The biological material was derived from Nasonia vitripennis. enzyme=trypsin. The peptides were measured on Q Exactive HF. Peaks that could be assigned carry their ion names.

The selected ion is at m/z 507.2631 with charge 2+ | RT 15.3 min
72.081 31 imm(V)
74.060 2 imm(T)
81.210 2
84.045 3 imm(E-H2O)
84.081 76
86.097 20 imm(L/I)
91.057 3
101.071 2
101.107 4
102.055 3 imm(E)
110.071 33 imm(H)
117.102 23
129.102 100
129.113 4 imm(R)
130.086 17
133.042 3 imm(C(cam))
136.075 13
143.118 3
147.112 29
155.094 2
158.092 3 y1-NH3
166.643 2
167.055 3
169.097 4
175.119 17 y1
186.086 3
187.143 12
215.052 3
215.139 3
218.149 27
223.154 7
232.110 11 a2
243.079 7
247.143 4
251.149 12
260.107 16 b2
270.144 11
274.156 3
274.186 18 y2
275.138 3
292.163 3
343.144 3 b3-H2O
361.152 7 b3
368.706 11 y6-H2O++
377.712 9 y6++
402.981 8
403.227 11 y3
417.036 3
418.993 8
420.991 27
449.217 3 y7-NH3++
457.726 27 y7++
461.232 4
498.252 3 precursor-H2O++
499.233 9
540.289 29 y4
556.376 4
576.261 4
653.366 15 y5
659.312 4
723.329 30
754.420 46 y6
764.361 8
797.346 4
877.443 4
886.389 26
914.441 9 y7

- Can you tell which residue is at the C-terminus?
  Arginine, i.e. R.

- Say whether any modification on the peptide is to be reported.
  Yes. Modification(s): carbamidomethylation on C2.

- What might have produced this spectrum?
  1. VC(cam)TIHEVR	firm

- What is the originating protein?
  MD-2-related lipid-recognition domain-containing protein (A0A7M7TA07), residues 38 to 45.

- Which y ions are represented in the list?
  y1, y2, y3, y4, y5, y6 and y7.

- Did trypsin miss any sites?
  None.